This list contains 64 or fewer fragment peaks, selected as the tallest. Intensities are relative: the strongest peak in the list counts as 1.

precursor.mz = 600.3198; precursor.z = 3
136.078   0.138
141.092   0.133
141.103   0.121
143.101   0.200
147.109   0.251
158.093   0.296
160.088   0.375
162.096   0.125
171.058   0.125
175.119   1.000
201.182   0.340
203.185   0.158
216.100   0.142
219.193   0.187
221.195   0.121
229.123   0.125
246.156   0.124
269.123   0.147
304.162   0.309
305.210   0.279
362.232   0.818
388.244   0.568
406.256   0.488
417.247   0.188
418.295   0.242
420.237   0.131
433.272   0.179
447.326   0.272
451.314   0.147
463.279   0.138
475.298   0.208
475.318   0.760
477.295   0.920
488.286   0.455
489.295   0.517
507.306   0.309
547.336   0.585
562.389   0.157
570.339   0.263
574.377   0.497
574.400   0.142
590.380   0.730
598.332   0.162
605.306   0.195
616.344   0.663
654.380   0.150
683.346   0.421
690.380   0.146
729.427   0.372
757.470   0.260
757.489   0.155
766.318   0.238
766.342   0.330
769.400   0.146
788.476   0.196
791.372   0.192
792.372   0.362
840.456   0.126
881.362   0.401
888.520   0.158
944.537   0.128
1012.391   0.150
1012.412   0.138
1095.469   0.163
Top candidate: [+304.2054]-TTFNSSQLQALER - 0.99
Modified residues: an iTRAQ 8-plex tag on the N-terminus | Theoretical neutral mass: 1797.9528 Da | Mass error: -8.4 ppm | Explained intensity: 28% | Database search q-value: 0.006 | Measured neutral mass: 1797.938 Da | Residues the ladder does not order: N4-Q7
What each peak is:
- y1-NH3, 158.093
- y1, 175.119
- y2, 304.162
- b1, 406.256
- y3, 417.247
- y7-H2O++, 420.237
- y4, 488.286
- b2-H2O, 489.295
- b2, 507.306
- y5-H2O, 598.332
- y5, 616.344
- b3, 654.380
- y6, 729.427
- y7-NH3, 840.456

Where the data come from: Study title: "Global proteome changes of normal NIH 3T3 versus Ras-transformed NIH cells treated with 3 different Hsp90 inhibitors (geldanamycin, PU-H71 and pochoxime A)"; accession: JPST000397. Sample: Mus musculus. Experimental condition: material: cultured fibroblast cells; time: 24 h treatment; medium: DMEM with 10% fetal bovine serum; mixed in run: normal NIH-3T3 and Ras-transformed NIH-3T3 cells treated with vehicle (DMSO), geldanamycin, PU-H71 or pochoxime A. Digestion protease: trypsin. For these measurements the instrument was TripleTOF 5600.